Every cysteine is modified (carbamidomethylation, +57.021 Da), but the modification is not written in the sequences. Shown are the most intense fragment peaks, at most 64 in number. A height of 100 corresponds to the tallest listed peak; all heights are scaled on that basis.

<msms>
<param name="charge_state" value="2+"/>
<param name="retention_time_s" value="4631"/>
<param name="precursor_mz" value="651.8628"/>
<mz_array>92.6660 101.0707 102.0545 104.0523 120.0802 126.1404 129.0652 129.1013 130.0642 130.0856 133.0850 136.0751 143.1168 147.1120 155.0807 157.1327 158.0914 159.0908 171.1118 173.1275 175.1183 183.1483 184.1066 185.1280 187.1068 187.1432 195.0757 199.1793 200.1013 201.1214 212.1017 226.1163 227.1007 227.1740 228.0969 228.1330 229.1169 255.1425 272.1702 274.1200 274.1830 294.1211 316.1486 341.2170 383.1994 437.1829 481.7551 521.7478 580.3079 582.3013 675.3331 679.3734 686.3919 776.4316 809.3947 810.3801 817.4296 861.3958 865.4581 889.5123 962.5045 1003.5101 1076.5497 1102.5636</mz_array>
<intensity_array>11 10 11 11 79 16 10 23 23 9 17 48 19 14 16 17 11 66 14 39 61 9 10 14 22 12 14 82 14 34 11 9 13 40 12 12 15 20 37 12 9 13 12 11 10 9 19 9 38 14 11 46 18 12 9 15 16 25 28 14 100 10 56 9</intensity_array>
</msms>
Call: IINPWVYLER
Confidence in the match: 99%
Mods: none; Formula: C63H95N15O15; Calculated monoisotopic mass: 1301.7132 Da; Backbone bonds with an ion: 6 of 9; Cleavage: one end was not made by the enzyme
Annotated peaks:
Imm-E: 102.0545
Imm-Y: 136.0751
y1-NH3: 158.0914
Imm-W: 159.0908
y1: 175.1183
internal-NP-CO: 184.1066
a2: 199.1793
internal-NP: 212.1017
b2: 227.1740
internal-IN: 228.1330
b3: 341.2170
y7^2+: 481.7551
y4: 580.3079
y5: 679.3734
y6: 865.4581
y7: 962.5045
y8: 1076.5497

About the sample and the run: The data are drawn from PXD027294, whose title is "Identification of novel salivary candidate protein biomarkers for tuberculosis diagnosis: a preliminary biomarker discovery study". Sampled organism(s): Homo sapiens. Recorded for this sample: material: saliva. Proteolysis: trypsin. For these measurements the instrument was Q Exactive and fragmentation was done by HCD.